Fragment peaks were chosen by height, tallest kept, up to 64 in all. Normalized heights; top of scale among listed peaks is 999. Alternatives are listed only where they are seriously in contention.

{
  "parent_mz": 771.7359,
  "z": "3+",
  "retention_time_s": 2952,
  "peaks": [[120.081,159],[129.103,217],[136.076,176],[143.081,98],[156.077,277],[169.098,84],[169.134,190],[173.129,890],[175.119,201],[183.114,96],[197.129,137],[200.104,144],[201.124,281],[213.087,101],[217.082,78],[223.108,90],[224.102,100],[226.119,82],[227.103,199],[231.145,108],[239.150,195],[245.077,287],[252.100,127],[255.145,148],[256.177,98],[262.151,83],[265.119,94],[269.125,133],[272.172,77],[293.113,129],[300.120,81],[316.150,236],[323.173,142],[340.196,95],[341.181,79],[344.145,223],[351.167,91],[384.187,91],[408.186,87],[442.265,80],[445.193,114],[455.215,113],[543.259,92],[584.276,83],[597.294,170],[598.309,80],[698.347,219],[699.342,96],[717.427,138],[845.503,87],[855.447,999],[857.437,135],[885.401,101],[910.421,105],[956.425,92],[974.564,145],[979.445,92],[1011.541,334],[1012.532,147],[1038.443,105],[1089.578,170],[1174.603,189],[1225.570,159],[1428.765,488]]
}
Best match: TVDEVAAAQPEIDEKTAALVSR - 90%
Mods: none
Elemental formula: C98H165N27O37
Mass error: -0.0 ppm
Matched intensity: 30%
Cleavages seen: 8 of 21
Neutral mass: 2312.186 Da
Peptide ends: one end was not made by the enzyme
What each peak is:
173.129 a2
1428.765 y13
201.124 b2
316.150 b3
344.145 internal VDE
175.119 y1
597.294 b6-H2O
974.564 y9
717.427 y7
445.193 b4
455.215 internal PEID
183.114 b2-H2O
262.151 y2

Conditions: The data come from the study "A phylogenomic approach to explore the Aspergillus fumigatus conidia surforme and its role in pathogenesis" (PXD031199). The sample: material: conidial surface peptides (trypsin shaving); medium: potato dextrose agar. The proteins had been digested by trypsin. Mass spectrometer: Q Exactive HF.